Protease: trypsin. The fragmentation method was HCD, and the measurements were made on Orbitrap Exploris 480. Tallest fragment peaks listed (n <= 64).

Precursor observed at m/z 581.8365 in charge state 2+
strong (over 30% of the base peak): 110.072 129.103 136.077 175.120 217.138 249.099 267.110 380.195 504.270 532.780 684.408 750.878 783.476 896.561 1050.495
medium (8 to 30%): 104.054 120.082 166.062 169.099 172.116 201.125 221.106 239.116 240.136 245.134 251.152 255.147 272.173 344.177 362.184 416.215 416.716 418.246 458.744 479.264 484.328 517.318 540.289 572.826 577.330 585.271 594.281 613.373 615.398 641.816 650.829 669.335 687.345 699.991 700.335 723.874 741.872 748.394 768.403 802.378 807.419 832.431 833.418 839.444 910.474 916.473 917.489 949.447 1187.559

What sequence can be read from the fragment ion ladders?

The uncharged mass of the precursor at m/z 581.8365 (2+) is 1161.658 Da.

Reading from the C-terminal end, the y series starts at water plus a proton (19.018):
y1 175.120: +156.102 = R
y2 272.173: +97.053 = P
y4 484.328: +212.155 = possibly L/I + V
y5 613.373: +129.045 = E
y6 684.408: +71.035 = A
y7 783.476: +99.068 = V
y8 896.561: +113.085 = L/I
Subtract the last y ion from the whole peptide (MH+): 266.10 = possibly E + H

The b-ion series, read from the N-terminus, with a start of 1.007 (one proton):
b2 267.110: +266.103 = possibly E + H
b3 380.195: +113.085 = L/I
b4 479.264: +99.069 = V

Putting the steps together: [266.103]LVAE[212.155]PR. This is not a full sequence. I and L are not distinguished.

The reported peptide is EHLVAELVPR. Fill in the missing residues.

EH weighs 266.102, for the gap of 266.103.
LV weighs 212.152, for the gap of 212.155.
Its calculated mass is 1161.651 Da, and the precursor gives 1161.658.

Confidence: 0.99
Assigned peaks: 110.072 is imm(H), 175.120 is y1, 239.116 is a2, 249.099 is b2-H2O, 251.152 is internal HL, 255.147 is y2-NH3, 267.110 is b2, 272.173 is y2, 362.184 is b3-H2O, 380.195 is b3, 479.264 is b4, 484.328 is y4, 517.318 is y9++, 572.826 is p-H2O++, 613.373 is y5, 684.408 is y6, 783.476 is y7, 896.561 is y8
Probably co-isolated: MLTVIHTFDGPDKDR, charge 3, m/z 582.29; its peaks: 245.134 is b2, 418.246 is y3, 687.345 is y6, 802.378 is y7, 949.447 is y8, 1050.495 is y9